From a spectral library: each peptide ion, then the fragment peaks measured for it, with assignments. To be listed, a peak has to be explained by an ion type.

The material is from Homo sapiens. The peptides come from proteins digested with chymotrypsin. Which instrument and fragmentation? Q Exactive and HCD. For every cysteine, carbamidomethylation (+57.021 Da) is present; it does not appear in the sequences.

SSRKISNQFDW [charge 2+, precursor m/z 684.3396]
#1 120.08/192 imm. F
#2 159.09/223 imm. W
#3 173.13/48 int IS-CO
#4 201.12/57 int IS
#5 202.08/80 int SN
#6 205.10/303 y(1)+
#7 243.11/48 int NQ
#8 263.10/74 int FD
#9 302.11/47 y(2)-H2O+
#10 320.12/260 y(2)+
#11 330.14/58 int SNQ
#12 331.17/74 b(3)+
#13 387.22/59 b(7)++
#14 442.73/94 b(8)-NH3++
#15 451.25/82 b(8)++
#16 459.27/88 b(4)+
#17 467.20/45 y(3)+
#18 515.77/67 b(9)-H2O++
#19 516.27/130 b(9)-NH3++
#20 524.78/149 b(9)++
#21 544.36/67 a(5)+
#22 572.35/228 b(5)+
#23 573.78/208 b(10)-NH3++
#24 582.29/1000 b(10)++
#25 659.38/88 b(6)+
#26 675.33/69 precursor-H2O++
#27 675.83/120 precursor-NH3++
#28 756.40/46 b(7)-NH3+
#29 773.43/150 b(7)+
#30 884.46/68 b(8)-NH3+
#31 901.49/229 b(8)+
#32 1020.56/121 a(9)+
#33 1048.55/163 b(9)+
#34 1146.55/67 b(10)-NH3+
#35 1163.58/187 b(10)+
ID confidence: 0.99

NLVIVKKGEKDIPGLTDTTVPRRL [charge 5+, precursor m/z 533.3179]
#1 183.11/138 int TV-H2O
#2 185.16/275 int LV-CO
#3 200.14/732 a(2)+
#4 201.12/78 int TV
#5 213.16/160 int LV
#6 228.13/249 b(2)+
#7 228.17/74 int VK
#8 310.18/104 b(3)-NH3+
#9 327.20/133 b(3)+
#10 421.76/383 y(7)++
#11 442.59/511 y(12)+++
#12 479.28/308 y(8)++
#13 529.80/649 y(9)++
#14 586.34/125 y(10)++
#15 614.85/435 y(11)++
#16 663.38/1000 y(12)++
#17 666.05/80 y(18)+++
#18 708.74/84 y(19)+++
#19 719.93/79 y(13)++
#20 741.77/147 y(20)+++
#21 777.44/70 y(14)++
ID confidence: 0.99

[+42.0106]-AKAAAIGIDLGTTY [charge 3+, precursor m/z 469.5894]
#1 136.08/806 imm. Y
#2 182.08/1000 y(1)+
#3 228.13/50 b(5)++
#4 265.12/105 y(2)-H2O+
#5 271.18/65 int KAA
#6 283.13/241 y(2)+
#7 286.14/264 int GID
#8 295.18/145 b(3)-H2O+
#9 313.19/195 b(3)+
#10 342.21/266 int KAAA
#11 384.22/198 b(4)+
#12 399.23/105 int IGID
#13 427.27/71 a(5)+
#14 455.26/504 b(5)+
#15 540.35/63 a(6)+
#16 568.34/146 b(6)+
#17 597.37/71 a(7)+
#18 607.36/98 b(7)-H2O+
#19 625.37/229 b(7)+
#20 853.48/384 b(9)+
ID confidence: 0.99

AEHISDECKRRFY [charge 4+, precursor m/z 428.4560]
#1 120.08/84 imm. F
#2 136.08/233 imm. Y
#3 173.09/199 a(2)+
#4 182.08/128 y(1)+
#5 201.09/61 b(2)+
#6 223.15/144 int HI-CO
#7 249.10/526 int EH-H2O
#8 251.15/96 int HI
#9 267.11/270 int EH
#10 310.50/56 y(6)+++
#11 320.14/95 b(3)-H2O+
#12 338.15/275 b(3)+
#13 378.44/80 y(11)++++
#14 378.69/87 y(11)++++ iso1
#15 380.19/69 int EHI
#16 385.23/52 y(5)++
#17 453.21/58 int HISD
#18 465.24/176 y(6)++
#19 504.25/444 y(11)+++
#20 520.76/88 y(7)-H2O++
#21 529.76/374 y(7)++
#22 547.26/86 y(12)+++
#23 578.77/55 y(8)-NH3++
#24 587.28/332 y(8)++
#25 621.79/109 y(9)-H2O++
#26 622.28/109 y(9)-NH3++
#27 630.79/1000 y(9)++
#28 653.29/44 b(6)+
#29 678.33/80 y(10)-H2O++
#30 678.83/100 y(10)-NH3++
#31 687.33/682 y(10)++
ID confidence: 0.99